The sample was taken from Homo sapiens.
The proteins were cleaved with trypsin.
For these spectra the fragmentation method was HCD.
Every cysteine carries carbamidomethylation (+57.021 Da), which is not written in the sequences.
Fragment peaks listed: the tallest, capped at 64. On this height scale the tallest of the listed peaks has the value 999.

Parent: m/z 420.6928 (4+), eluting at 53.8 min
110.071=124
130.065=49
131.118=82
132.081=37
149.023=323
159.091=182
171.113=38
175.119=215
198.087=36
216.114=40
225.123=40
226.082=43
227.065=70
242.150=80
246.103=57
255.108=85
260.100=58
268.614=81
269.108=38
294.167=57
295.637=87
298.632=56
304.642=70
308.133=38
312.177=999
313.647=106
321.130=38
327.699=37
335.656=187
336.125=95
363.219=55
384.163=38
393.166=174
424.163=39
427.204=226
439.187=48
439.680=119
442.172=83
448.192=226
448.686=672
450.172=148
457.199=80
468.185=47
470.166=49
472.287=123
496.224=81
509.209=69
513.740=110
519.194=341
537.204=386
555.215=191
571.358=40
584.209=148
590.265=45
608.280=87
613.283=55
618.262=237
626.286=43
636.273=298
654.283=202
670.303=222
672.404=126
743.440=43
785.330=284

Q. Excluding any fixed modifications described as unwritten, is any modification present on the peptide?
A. No.

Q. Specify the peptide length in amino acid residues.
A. Length: 15 residues.

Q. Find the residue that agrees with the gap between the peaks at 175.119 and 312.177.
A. Here the gap is 137.058, a match for histidine (H) with its residue mass of 137.059.

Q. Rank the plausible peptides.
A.
#1 ESHGGSVLQDGWDHR (almost certain, 99%)

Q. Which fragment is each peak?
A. 175.119: y1, 312.177: y2, 427.204: y3, 613.283: y4, 670.303: y5, 335.656: y5++, 785.330: y6, 393.166: y6++, 457.199: y7++, 513.740: y8++, 468.185: b5, 555.215: b6, 654.283: b7, 294.167: y2-H2O, 298.632: y4-NH3++, 384.163: y6-H2O++, 448.192: y7-H2O++, 448.686: y7-NH3++, 450.172: b5-H2O, 537.204: b6-H2O, 269.108: b6-H2O++, 636.273: b7-H2O, 626.286: a7, 242.150: int. LQ, 110.071: immonium H, 159.091: immonium W

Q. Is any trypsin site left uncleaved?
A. Count: 0.